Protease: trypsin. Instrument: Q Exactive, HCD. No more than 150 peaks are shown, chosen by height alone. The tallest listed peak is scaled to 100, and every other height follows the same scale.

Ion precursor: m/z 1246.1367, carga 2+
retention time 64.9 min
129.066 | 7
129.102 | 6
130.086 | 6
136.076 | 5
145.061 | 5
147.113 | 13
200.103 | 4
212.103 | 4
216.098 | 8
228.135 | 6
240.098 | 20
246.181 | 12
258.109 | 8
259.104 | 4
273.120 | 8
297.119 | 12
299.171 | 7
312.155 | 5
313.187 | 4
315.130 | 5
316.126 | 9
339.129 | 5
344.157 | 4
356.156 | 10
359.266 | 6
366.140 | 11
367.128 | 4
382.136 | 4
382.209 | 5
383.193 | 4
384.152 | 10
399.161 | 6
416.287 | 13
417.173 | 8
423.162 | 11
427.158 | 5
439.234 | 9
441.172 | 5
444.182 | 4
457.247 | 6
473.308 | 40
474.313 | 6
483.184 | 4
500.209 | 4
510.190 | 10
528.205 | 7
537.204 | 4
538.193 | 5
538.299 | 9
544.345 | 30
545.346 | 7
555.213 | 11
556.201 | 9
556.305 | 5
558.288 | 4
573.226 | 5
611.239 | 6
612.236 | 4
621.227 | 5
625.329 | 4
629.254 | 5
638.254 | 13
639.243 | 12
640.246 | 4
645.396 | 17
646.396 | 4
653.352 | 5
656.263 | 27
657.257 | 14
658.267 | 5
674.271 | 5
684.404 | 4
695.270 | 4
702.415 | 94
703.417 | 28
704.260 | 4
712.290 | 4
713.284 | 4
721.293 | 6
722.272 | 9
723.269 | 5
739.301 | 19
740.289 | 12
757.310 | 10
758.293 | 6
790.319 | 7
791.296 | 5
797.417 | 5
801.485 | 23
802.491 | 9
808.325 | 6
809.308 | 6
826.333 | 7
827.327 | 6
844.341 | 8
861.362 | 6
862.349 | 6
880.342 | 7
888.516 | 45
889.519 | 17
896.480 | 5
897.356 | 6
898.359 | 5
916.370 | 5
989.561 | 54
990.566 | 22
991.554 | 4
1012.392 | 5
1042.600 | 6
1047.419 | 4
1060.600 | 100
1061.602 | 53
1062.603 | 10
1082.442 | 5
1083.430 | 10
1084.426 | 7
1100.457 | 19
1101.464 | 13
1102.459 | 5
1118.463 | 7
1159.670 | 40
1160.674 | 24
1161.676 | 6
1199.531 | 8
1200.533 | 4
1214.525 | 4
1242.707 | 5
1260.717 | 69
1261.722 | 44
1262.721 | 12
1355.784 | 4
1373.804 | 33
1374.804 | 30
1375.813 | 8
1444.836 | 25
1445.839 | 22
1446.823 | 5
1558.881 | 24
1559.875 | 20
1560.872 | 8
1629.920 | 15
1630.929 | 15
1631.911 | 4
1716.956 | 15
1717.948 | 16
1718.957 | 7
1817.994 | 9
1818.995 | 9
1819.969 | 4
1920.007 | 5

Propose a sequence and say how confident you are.
EQGSGNTTSANALTVATSVGTAGGLVK
Confidence: 99%
Alternative assignments: none close

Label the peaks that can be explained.
129.07 -> internal AG, 129.10 -> y1-H2O, 130.09 -> y1-NH3, 145.06 -> internal GS, 147.11 -> y1, 216.10 -> internal NT, 228.14 -> internal GGL, 240.10 -> b2-H2O, 246.18 -> y2, 258.11 -> b2, 259.10 -> internal SGN, 273.12 -> internal QGS, 297.12 -> b3-H2O, 299.17 -> internal NAL, 315.13 -> b3, 316.13 -> internal GSGN, 344.16 -> internal SANA, 359.27 -> y3, 384.15 -> b4-H2O, 416.29 -> y4, 441.17 -> b5-H2O, 473.31 -> y5, 474.31 -> y5 13C, 544.35 -> y6, 545.35 -> y6 13C, 555.21 -> b6-H2O, 556.20 -> b6-NH3, 573.23 -> b6, 645.40 -> y7, 646.40 -> y7 13C, 656.26 -> b7-H2O, 674.27 -> b7, 684.40 -> y8-H2O, 702.42 -> y8, 703.42 -> y8 13C, 757.31 -> b8-H2O, 758.29 -> b8-NH3, 801.49 -> y9, 802.49 -> y9 13C, 844.34 -> b9-H2O, 862.35 -> b9, 888.52 -> y10, 889.52 -> y10 13C, 916.37 -> b10-NH3, 989.56 -> y11, 990.57 -> y11 13C, 1060.60 -> y12, 1061.60 -> y12 13C, 1062.60 -> y12 13C2, 1100.46 -> b12-H2O, 1101.46 -> b12-H2O 13C, 1102.46 -> b12-H2O 13C2, 1118.46 -> b12, 1159.67 -> y13, 1160.67 -> y13 13C, 1161.68 -> y13 13C2, 1214.53 -> b13-NH3, 1242.71 -> y14-H2O, 1260.72 -> y14, 1261.72 -> y14 13C, 1262.72 -> y14 13C2, 1355.78 -> y15-H2O, 1373.80 -> y15, 1374.80 -> y15 13C, 1375.81 -> y15 13C2, 1444.84 -> y16, 1445.84 -> y16 13C, 1558.88 -> y17, 1559.88 -> y17 13C, 1560.87 -> y17 13C2, 1629.92 -> y18, 1630.93 -> y18 13C, 1716.96 -> y19, 1717.95 -> y19 13C, 1718.96 -> y19 13C2, 1817.99 -> y20, 1819.00 -> y20 13C

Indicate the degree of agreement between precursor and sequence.
The mass error is +1.1 ppm, as the calculated m/z is 1246.1354.

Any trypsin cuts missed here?
Missed cleavages: none.

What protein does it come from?
ENL/AF9-related, isoform B (ear, A0A0B4KG69), residues 312 to 338.